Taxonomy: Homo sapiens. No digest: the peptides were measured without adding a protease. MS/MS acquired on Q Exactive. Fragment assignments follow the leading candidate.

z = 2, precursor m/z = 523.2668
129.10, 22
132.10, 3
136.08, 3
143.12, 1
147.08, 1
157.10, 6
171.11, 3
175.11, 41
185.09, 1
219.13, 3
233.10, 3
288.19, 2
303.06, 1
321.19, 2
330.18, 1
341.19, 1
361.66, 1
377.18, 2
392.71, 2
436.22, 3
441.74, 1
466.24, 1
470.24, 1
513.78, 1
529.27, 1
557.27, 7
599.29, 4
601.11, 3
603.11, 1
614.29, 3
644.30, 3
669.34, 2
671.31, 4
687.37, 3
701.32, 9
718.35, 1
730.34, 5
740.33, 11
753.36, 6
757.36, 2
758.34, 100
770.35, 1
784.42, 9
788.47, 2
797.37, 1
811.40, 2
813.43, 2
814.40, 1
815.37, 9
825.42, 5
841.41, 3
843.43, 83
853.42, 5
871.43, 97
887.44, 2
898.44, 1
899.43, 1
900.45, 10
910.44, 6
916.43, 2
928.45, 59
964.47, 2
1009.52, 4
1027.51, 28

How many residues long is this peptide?
11 residues.

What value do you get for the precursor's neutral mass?
It comes to 1044.519 Da, via (m/z − 1.00728) × 2.

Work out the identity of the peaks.
y_2 +GV	175.11
y_3 +L	288.19
b_2 +SP	185.09
b_3 +R	341.19
b_5 +SE	557.27
b_6 +S	644.30
b_7 +G	701.32
b_8 +G	758.34
b_9 +L	871.43
b_9++	436.22
b_10 +G	928.45
y_9-H2O	843.43
b_8-H2O	740.33
b_9-H2O	853.42
b_10-H2O	910.44
a_2	157.10
a_5	529.27
a_8	730.34
a_10	900.45
int GL-CO	143.12
int GL	171.11
int PRSE	470.24
int PRSESG	614.29

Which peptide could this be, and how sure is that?
SPRSESGGLGV
Confidence: very strong

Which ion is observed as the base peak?
The ion b_8 gives the peak at m/z 758.34; it corresponds to the first 8 residues (SPRSESGG), charge 1+.

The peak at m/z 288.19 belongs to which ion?
m/z 288.19 = y_3; the last 3 residues (LGV), charge 1+.